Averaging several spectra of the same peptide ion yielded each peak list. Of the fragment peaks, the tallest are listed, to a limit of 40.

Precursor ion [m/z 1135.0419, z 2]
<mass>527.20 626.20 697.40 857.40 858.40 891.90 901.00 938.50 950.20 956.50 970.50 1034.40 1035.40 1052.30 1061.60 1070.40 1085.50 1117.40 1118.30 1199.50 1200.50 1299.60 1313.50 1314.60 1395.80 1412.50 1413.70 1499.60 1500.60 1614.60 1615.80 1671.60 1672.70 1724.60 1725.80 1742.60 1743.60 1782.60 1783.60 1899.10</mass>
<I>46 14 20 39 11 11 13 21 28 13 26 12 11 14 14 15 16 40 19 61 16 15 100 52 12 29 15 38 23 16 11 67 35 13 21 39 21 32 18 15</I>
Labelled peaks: [(527.20, "y4"), (626.20, "y5"), (697.40, "y6"), (970.50, "y8"), (1085.50, "y9"), (1199.50, "y11"), (1313.50, "y12"), (1499.60, "y14"), (1614.60, "y15"), (1671.60, "y16"), (950.20, "y18^2"), (956.50, "b10"), (1070.40, "b11"), (1299.60, "b14"), (1742.60, "b18"), (1061.60, "b21^2"), (938.50, "b10-H2O"), (1724.60, "b18-H2O"), (1725.80, "b18-NH3"), (857.40, "y7 or b9"), (1412.50, "y13 or b15"), (1200.50, "y11 isotope"), (1314.60, "y12 isotope"), (1500.60, "y14 isotope"), (1672.70, "y16 isotope"), (1743.60, "b18 isotope")]
Sequence: SLAVVQGDSVNGGDLC(+57.02)AVLEHE - firm
Modified residues: carbamidomethylation on C16; Elemental formula: C94H153N27O36S; Bond coverage: 12 of 21; Source protein: Pyruvate carboxylase (pyr1, Q9UUE1); Position in protein: 1164-1185; Species: Schizosaccharomyces pombe; Residues the ladder does not order: S1-V4, V5-Q6, S9-V10, L15-C16, L19-H21

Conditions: The sample was prepared from Schizosaccharomyces pombe. Spectra were acquired by CID fragmentation. Fragment m/z values are accurate only to about 0.5.